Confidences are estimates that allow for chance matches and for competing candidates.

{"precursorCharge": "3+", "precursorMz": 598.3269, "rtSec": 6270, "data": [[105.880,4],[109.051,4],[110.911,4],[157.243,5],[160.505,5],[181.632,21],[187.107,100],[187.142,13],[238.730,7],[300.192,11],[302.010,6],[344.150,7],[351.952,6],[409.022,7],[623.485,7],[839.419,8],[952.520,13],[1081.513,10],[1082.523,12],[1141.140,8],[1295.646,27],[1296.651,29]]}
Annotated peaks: 187.107 -> y2+ +PA | 300.192 -> y3+ +L | 839.419 -> b8+ | 952.520 -> b9+ +I | 1295.646 -> b12+ +LDD | 187.142 -> a2+ | 1296.651 -> b12+ isotope
Sequence: TLTSVHEAILDDVVLPA
P(correct): 0.90
Modified residues: none
Molecular formula: C80H133N19O27
Theoretical neutral mass: 1791.9618 Da
Precursor mass error: -1.6 ppm
Share of listed intensity explained: 64%
Cleavages seen: 5 of 16
Organism: Arabidopsis thaliana
Observed mass: 1791.959 Da
Order taken from the database: T1-A8, L10-D12, P16-A17

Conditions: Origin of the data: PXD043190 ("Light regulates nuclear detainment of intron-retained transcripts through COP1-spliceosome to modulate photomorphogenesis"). The analysed material came from Arabidopsis thaliana. Experimental condition: genotype: DCS2 overexpression (YFP tag); treatment: immunoprecipitation bait DCS2 (YFP tag). Protein digestion was performed with trypsin. Fragmentation was carried out by HCD, with Orbitrap Fusion as the instrument.